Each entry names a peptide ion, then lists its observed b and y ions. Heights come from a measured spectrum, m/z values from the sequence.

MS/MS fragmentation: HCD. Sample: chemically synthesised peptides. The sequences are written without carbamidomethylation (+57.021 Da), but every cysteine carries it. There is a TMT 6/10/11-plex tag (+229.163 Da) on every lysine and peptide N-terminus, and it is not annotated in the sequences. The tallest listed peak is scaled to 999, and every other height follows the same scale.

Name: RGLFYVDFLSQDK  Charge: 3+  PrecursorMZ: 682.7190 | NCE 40
222.15 / 10 b2(2+); 278.69 / 10 b3(2+); 352.23 / 70 b4(2+); 376.28 / 320 y1; 386.27 / 30 b1;
433.76 / 140 b5(2+); 483.29 / 60 b6(2+); 491.30 / 200 y2; 540.81 / 999 b7(2+); 556.38 / 20 b3;
614.34 / 90 b8(2+); 619.36 / 110 y3; 670.88 / 10 b9(2+); 703.45 / 70 b4; 706.39 / 330 y4;
819.48 / 80 y5; 866.51 / 90 b5; 965.58 / 30 b6; 966.55 / 50 y6; 1080.60 / 350 b7;
1227.67 / 50 b8

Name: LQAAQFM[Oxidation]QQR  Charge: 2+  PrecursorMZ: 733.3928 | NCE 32
175.12 / 569 y1; 303.18 / 100 y2; 343.25 / 989 b1; 431.24 / 160 y3; 471.31 / 769 b2;
542.35 / 500 b3; 578.27 / 40 y4; 613.39 / 569 b4; 741.45 / 999 b5; 853.40 / 70 y6;
888.51 / 579 b6; 924.44 / 100 y7; 995.47 / 140 y8; 1035.55 / 120 b7; 1123.53 / 220 y9;
1163.61 / 50 b8

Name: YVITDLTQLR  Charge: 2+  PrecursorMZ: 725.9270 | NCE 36
175.12 / 320 y1; 288.20 / 60 y2; 393.23 / 509 b1; 416.26 / 20 y3; 492.30 / 400 b2;
517.31 / 50 y4; 605.39 / 280 b3; 630.39 / 919 y5; 706.43 / 120 b4; 745.42 / 110 y6;
821.46 / 999 b5; 846.47 / 250 y7; 934.54 / 260 b6; 959.55 / 420 y8; 1035.59 / 190 b7;
1058.62 / 519 y9; 1163.65 / 110 b8; 1276.73 / 130 b9

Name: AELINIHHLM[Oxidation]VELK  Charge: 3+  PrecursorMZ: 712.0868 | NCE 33
301.21 / 93 b1; 376.28 / 402 y1; 430.25 / 155 b2; 489.36 / 371 y2; 510.81 / 598 b7(2+);
543.33 / 185 b3; 557.83 / 721 y7(2+); 579.34 / 999 b8(2+); 618.40 / 412 y3; 626.36 / 103 y8(2+);
635.88 / 536 b9(2+); 656.42 / 227 b4; 682.90 / 41 y9(2+); 709.39 / 258 b10(2+); 717.47 / 381 y4;
758.93 / 51 b11(2+); 770.46 / 803 b5; 823.45 / 93 b12(2+); 864.51 / 309 y5; 883.55 / 937 b6;
977.59 / 216 y6; 1020.60 / 505 b7; 1114.65 / 72 y7

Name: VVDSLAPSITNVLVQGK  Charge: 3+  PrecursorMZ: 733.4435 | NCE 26
376.28 / 200 y1; 433.30 / 799 y2; 561.36 / 899 y3; 660.42 / 699 y4; 743.45 / 100 b5;
773.51 / 599 y5; 814.49 / 999 b6; 998.57 / 100 b8; 1111.66 / 100 b9

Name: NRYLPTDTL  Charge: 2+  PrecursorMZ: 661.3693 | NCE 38
132.10 / 60 y1; 233.15 / 80 y2; 344.21 / 10 b1; 388.73 / 120 b4(2+); 437.26 / 40 b5(2+);
487.78 / 60 b6(2+); 500.31 / 50 b2; 545.30 / 999 b7(2+); 546.28 / 90 y5; 595.82 / 110 b8(2+);
659.36 / 10 y6; 663.38 / 40 b3; 776.46 / 80 b4; 974.56 / 20 b6; 1089.59 / 70 b7

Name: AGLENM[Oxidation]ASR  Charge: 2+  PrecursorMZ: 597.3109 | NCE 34
175.12 / 999 y1; 262.15 / 170 y2; 301.21 / 749 b1; 333.19 / 260 y3; 358.23 / 220 b2;
471.31 / 400 b3; 480.22 / 50 y4; 594.27 / 410 y5; 600.36 / 929 b4; 714.40 / 559 b5;
723.31 / 90 y6; 861.43 / 180 b6; 893.41 / 230 y8; 932.47 / 150 b7; 1019.50 / 160 b8

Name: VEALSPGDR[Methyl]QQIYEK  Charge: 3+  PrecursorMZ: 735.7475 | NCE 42
329.24 / 719 b1; 376.28 / 729 y1; 458.28 / 859 b2; 505.32 / 450 y2; 529.32 / 999 b3;
584.83 / 110 b9(2+); 604.35 / 370 y7(2+); 642.40 / 719 b4; 648.86 / 50 b10(2+); 668.38 / 779 y3;
712.89 / 80 b11(2+); 729.43 / 739 b5; 738.90 / 140 y10(2+); 781.47 / 320 y4; 838.96 / 60 y12(2+);
874.48 / 100 y13(2+); 883.51 / 50 b7; 909.52 / 160 y5; 915.48 / 60 b14(2+); 939.00 / 110 y14(2+);
998.54 / 230 b8; 1037.58 / 110 y6; 1476.80 / 50 y10